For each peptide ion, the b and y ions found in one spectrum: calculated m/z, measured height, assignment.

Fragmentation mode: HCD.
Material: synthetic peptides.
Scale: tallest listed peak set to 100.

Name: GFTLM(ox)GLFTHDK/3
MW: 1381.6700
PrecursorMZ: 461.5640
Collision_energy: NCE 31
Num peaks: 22
147.113 16 y1
200.103 2 y3²⁺
205.097 40 b2
250.627 7 y4²⁺
262.140 32 y2
306.145 14 b3
324.161 14 y5²⁺
380.703 3 y6²⁺
399.199 57 y3
409.214 8 y7²⁺
482.731 48 y8²⁺
500.246 68 y4
539.273 21 y9²⁺
566.264 3 b5
589.797 15 y10²⁺
623.286 2 b6
647.315 100 y5
760.399 15 y6
817.420 99 y7
883.438 2 b8
964.456 51 y8
1077.540 2 y9

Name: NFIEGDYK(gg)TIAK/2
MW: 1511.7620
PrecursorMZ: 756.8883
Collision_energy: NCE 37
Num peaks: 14
147.113 17 y1
218.150 32 y2
262.119 100 b2
331.234 11 y3
375.203 56 b3
432.282 43 y4
504.245 2 b4
674.420 24 y5
676.294 3 b6
837.483 28 y6
952.510 12 y7
1009.531 49 y8
1138.574 53 y9
1251.658 21 y10

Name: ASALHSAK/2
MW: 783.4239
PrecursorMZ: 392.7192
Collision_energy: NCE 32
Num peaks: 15
147.113 65 y1
159.076 52 b2
218.150 13 y2
221.624 20 y4²⁺
230.114 10 b3
278.166 35 y5²⁺
305.182 67 y3
313.685 29 y6²⁺
357.201 74 y7²⁺
442.241 100 y4
480.257 15 b5
555.325 62 y5
567.289 11 b6
626.362 80 y6
713.394 59 y7

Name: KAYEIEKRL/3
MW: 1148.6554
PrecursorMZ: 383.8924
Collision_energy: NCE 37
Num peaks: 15
132.102 1 y1
200.139 7 b2
273.174 2 y4²⁺
288.203 23 y2
329.716 5 y5²⁺
363.203 8 b3
394.237 2 y6²⁺
416.298 83 y3
475.769 3 y7²⁺
492.245 7 b4
511.287 3 y8²⁺
545.341 100 y4
658.425 55 y5
787.467 59 y6
950.531 6 y7

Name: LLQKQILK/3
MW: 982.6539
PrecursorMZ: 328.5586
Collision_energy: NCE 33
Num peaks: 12
147.113 100 y1
187.144 2 y3²⁺
227.175 12 b2
260.197 53 y2
355.234 9 b3
373.281 22 y3
435.792 2 y7²⁺
483.329 24 b4
501.340 19 y4
611.388 12 b5
629.434 31 y5
757.493 8 y6